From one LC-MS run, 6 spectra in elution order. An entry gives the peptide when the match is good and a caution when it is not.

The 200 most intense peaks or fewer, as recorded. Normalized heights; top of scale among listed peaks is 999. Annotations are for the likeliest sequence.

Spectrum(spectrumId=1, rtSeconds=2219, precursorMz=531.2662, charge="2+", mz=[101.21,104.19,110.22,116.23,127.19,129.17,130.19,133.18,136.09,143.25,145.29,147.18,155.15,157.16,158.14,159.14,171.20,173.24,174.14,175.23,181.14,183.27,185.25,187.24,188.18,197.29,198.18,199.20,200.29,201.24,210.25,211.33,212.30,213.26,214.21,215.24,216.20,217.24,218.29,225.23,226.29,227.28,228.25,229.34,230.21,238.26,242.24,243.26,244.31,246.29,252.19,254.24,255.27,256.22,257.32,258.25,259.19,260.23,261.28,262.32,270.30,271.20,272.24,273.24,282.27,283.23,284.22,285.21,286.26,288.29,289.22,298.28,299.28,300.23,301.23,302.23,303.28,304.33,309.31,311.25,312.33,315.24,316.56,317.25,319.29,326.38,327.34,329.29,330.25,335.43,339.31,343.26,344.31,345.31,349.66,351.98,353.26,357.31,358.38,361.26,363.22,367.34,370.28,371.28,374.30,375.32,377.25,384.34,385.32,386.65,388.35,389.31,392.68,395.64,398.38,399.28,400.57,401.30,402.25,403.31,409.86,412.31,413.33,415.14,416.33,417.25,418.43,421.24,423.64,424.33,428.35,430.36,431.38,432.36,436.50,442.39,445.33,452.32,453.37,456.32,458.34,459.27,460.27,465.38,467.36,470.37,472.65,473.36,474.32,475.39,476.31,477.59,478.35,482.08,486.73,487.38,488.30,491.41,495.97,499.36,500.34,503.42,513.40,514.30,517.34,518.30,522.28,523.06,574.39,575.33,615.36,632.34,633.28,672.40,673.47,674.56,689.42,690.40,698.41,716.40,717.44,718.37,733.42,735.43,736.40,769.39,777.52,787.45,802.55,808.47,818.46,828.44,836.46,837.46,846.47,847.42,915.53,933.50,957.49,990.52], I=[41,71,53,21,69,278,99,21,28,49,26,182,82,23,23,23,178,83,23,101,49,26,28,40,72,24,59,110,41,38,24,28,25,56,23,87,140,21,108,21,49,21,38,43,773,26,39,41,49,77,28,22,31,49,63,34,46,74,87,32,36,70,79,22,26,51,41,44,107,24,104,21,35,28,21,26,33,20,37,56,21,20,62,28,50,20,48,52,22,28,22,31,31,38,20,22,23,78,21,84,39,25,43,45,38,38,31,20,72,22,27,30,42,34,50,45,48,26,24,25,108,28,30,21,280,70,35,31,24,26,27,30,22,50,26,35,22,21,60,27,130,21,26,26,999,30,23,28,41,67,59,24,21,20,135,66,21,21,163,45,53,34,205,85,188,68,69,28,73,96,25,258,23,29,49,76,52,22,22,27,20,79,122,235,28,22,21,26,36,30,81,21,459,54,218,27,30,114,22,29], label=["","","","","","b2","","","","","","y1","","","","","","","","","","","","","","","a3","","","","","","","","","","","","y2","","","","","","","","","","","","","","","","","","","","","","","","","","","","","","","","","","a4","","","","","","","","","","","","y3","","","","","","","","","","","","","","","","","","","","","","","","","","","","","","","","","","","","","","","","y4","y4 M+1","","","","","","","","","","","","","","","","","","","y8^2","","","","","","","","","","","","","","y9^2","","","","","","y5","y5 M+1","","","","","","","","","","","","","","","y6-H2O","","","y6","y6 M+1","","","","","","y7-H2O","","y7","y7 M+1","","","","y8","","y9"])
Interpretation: AGPTW[Dioxidation]TPTAK (prob. 0.90)

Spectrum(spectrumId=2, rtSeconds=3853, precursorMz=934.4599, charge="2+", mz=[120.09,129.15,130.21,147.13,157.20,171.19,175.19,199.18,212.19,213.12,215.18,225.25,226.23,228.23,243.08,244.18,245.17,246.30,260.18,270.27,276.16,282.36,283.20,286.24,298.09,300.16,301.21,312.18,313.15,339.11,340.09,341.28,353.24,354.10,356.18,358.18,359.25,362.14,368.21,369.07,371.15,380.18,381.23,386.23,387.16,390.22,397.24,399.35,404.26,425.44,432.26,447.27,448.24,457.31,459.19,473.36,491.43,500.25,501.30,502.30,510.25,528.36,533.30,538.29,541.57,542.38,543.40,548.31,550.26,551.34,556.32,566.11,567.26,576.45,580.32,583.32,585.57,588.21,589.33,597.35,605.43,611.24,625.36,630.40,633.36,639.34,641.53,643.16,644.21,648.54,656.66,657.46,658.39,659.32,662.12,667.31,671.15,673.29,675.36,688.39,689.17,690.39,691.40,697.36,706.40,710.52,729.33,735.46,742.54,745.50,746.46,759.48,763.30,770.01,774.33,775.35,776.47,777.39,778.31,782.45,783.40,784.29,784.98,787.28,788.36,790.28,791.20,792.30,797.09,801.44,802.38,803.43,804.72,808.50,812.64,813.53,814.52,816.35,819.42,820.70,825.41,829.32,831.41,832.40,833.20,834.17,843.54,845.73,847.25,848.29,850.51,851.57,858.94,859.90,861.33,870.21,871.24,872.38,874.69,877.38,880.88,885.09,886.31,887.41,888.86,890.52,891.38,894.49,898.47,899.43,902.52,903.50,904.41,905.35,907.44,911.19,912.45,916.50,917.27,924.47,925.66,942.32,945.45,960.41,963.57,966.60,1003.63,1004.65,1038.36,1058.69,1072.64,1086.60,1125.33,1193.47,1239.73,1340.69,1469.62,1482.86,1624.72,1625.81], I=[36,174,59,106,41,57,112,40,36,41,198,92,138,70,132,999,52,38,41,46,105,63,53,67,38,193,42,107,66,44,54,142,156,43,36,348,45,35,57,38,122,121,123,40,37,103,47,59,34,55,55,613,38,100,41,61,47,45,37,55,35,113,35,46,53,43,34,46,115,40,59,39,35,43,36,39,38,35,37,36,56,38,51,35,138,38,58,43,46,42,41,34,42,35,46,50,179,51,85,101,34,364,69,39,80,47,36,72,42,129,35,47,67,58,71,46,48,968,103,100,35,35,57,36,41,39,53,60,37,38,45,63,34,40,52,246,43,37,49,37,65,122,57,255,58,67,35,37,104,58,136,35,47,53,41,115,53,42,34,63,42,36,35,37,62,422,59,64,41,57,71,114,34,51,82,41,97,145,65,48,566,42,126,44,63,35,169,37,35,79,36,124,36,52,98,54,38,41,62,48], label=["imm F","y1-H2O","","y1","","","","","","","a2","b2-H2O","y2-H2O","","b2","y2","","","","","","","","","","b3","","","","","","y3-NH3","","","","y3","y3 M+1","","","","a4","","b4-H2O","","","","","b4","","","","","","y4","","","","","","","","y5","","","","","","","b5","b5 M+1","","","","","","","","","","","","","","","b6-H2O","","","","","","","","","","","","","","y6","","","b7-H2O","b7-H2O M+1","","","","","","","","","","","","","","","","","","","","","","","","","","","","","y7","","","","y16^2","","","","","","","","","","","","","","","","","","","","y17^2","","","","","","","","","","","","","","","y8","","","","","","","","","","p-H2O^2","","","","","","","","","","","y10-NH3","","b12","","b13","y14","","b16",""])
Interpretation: EIGVETGGSNVQFAVNPK, carrying a sodium ion in place of a proton (+21.982 Da) at an undetermined site (prob. 0.90)

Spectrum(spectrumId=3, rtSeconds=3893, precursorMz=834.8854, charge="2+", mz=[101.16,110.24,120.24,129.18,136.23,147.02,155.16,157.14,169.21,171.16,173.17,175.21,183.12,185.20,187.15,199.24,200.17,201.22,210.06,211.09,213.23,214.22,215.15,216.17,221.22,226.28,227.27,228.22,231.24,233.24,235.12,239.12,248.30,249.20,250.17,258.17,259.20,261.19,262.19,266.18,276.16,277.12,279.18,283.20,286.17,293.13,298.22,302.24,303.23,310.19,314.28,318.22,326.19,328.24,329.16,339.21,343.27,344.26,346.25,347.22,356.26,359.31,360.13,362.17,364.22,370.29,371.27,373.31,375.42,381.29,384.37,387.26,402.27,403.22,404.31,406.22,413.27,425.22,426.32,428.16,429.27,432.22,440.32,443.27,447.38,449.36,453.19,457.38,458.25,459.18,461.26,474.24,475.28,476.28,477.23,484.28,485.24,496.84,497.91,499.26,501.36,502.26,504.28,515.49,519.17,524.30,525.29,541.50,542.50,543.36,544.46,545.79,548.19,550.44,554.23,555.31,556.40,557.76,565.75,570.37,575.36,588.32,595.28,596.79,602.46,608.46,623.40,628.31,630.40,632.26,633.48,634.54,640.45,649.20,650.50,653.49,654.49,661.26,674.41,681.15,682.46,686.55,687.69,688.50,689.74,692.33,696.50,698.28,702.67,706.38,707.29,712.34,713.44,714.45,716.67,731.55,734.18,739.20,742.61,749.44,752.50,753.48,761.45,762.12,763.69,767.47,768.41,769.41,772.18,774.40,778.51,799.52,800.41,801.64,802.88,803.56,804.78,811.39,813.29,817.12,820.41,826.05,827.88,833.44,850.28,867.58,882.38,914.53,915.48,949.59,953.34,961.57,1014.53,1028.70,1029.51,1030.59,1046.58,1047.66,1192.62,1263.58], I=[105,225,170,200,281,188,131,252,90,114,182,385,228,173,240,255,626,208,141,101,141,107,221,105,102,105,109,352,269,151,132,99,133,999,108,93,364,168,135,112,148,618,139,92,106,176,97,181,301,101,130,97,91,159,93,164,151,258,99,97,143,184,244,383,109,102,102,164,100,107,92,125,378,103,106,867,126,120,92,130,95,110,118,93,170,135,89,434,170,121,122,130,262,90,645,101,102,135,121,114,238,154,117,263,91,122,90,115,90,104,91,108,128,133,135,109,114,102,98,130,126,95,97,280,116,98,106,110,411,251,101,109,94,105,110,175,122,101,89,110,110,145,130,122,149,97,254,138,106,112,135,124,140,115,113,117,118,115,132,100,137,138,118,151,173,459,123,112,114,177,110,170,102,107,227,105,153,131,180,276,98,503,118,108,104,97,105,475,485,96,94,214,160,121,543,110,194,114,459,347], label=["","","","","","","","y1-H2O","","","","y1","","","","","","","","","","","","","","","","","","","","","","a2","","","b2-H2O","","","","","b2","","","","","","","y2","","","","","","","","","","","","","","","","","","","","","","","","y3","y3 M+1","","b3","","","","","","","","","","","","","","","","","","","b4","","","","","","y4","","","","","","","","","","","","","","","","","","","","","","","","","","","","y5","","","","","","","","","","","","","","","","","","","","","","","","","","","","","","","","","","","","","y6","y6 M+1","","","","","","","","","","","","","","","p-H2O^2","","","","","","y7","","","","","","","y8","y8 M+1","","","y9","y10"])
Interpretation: [Acetyl]-AYEAYDFHEVVQR (prob. 0.80)

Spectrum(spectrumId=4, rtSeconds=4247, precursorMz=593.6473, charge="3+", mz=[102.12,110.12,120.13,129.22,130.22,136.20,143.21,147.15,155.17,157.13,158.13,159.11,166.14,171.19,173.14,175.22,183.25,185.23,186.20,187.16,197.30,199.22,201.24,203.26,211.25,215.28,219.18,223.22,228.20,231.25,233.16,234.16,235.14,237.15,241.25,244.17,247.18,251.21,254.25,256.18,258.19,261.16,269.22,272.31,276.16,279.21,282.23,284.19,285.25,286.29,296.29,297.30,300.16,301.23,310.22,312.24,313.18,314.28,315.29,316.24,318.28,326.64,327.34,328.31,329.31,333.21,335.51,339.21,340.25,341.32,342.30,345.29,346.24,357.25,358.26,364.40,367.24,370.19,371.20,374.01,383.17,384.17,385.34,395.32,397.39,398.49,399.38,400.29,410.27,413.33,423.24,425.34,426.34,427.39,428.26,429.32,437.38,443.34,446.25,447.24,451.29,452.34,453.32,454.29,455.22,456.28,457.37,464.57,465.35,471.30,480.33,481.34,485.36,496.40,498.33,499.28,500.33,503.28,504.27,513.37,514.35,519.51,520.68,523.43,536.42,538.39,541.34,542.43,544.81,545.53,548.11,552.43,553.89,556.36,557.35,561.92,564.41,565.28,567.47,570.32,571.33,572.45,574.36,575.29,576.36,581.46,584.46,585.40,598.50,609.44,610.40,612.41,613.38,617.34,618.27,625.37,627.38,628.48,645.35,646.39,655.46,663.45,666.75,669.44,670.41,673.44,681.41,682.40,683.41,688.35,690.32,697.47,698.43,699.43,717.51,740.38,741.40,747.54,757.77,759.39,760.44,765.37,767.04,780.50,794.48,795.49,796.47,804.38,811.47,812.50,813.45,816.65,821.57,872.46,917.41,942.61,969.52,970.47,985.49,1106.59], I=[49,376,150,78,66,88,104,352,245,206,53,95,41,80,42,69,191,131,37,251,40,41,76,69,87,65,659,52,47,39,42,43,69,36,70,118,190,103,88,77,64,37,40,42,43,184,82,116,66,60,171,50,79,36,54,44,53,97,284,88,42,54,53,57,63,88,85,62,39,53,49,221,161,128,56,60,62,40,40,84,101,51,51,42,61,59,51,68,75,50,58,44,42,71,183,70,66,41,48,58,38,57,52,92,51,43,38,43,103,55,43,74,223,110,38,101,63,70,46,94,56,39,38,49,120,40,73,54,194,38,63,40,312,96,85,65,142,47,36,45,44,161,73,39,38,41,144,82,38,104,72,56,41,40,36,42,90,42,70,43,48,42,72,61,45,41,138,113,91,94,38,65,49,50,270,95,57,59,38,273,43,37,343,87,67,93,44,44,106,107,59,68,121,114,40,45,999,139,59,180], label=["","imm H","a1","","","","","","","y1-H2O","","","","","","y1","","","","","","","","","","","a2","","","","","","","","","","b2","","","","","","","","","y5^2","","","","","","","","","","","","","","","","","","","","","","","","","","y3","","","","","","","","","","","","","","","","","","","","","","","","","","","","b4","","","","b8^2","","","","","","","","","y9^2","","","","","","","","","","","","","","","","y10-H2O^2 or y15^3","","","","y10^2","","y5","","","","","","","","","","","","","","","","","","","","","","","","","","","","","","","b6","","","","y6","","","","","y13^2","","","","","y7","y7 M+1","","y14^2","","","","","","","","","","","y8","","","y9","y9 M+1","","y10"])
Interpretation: M[Oxidation]VVTLIHPIAMD[Dehydrated]DGLR (prob. 0.45); or M[Oxidation]VVTLIHPIAMDD[Dehydrated]GLR (prob. 0.45)
The fragments leave the site open.

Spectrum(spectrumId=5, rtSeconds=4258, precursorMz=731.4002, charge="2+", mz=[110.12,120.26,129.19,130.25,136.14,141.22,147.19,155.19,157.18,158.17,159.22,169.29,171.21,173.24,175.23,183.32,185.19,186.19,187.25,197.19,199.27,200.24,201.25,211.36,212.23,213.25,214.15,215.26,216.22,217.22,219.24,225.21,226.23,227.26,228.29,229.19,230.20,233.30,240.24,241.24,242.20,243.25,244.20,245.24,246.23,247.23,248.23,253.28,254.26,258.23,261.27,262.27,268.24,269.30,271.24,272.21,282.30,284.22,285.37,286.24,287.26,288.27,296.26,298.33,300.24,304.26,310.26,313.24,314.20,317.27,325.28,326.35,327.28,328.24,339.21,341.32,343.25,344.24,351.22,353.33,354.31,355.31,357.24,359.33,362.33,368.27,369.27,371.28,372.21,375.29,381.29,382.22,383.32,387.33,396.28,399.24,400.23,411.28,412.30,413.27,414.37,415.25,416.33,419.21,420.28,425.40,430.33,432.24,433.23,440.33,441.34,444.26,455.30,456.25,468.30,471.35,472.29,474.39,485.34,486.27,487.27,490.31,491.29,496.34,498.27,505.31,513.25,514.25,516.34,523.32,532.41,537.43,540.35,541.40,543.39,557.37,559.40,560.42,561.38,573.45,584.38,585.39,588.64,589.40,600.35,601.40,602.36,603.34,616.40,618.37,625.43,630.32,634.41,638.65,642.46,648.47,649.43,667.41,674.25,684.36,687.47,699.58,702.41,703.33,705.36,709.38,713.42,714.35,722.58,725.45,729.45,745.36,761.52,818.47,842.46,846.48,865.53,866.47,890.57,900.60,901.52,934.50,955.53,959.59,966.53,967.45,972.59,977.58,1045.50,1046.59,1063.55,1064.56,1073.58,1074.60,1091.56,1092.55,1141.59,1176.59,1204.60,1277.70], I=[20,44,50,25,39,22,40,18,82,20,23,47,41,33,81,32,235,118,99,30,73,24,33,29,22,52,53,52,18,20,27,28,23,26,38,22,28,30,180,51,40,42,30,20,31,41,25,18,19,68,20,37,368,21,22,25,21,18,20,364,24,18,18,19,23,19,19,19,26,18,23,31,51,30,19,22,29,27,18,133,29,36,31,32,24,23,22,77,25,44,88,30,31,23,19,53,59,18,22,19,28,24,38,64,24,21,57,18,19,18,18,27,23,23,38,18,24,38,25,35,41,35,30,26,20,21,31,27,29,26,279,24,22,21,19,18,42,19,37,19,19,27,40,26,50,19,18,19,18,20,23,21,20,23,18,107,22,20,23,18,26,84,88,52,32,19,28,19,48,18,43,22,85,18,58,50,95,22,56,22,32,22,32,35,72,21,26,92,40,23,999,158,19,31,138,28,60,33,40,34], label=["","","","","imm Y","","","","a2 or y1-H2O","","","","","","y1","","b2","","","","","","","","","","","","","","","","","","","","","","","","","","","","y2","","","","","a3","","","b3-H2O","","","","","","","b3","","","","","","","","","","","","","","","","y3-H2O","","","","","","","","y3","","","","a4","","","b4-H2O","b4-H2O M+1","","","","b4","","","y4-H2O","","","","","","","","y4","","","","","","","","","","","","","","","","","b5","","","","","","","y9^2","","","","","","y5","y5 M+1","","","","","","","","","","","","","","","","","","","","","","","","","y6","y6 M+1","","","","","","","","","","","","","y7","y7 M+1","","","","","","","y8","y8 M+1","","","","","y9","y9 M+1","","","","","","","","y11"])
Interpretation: LATLPTYE[Methyl]EAIAR (prob. 0.85); or LATLPTYEE[Methyl]AIAR (prob. 0.05)
The fragments leave the site open.

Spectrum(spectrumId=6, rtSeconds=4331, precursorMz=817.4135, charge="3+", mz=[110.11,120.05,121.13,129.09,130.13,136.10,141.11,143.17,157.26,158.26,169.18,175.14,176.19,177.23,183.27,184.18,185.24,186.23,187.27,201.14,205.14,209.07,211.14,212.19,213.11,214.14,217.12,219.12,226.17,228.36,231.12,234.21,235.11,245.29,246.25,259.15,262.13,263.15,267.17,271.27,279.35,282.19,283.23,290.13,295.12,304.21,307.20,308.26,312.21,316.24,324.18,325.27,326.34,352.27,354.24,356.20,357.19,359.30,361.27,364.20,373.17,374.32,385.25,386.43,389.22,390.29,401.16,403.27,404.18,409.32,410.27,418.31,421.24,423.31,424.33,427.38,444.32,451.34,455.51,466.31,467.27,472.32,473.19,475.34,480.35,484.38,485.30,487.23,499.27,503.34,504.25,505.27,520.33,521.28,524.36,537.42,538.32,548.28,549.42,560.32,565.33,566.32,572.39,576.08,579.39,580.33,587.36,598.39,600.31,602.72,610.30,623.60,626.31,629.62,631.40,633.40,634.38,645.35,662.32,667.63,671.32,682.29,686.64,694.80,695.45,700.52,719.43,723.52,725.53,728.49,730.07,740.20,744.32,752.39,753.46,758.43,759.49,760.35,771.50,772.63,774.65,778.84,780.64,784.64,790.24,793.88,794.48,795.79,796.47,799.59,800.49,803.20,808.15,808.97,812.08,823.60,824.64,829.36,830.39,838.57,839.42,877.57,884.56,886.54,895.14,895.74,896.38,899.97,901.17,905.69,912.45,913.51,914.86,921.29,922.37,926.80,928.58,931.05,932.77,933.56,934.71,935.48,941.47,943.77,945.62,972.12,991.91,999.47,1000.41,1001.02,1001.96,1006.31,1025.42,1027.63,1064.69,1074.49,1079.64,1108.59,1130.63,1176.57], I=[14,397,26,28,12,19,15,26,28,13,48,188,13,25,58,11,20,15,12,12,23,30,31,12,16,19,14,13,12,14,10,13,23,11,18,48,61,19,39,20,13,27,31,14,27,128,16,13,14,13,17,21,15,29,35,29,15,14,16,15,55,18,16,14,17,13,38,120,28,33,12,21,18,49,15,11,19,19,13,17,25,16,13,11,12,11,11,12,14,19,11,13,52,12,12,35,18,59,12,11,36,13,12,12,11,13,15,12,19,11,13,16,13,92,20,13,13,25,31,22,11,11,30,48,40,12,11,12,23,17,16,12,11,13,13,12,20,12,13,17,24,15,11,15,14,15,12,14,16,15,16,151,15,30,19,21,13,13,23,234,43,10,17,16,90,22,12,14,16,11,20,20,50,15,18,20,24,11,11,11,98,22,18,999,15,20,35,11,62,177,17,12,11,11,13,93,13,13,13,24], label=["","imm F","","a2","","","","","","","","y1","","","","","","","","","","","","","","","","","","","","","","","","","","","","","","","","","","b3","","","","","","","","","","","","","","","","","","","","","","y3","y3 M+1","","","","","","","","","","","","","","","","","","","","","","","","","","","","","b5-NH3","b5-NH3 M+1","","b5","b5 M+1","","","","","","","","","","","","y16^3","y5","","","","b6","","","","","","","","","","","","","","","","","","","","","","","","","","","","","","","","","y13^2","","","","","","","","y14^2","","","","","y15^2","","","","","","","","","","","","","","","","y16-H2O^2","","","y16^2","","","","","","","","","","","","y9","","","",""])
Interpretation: VGFFNPIASEK[Carbamidomethyl]EEGTRLDLDR (prob. 0.70)

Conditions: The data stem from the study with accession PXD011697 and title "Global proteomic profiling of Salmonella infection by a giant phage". Experimental condition: organism: Salmonella enterica serovar Typhimurium; material: cells; medium: M9CA medium with glucose. Digestion of the proteins employed trypsin. Analysis was carried out on Orbitrap Fusion Lumos. Fragment masses are of low resolution, good to about 0.5 m/z.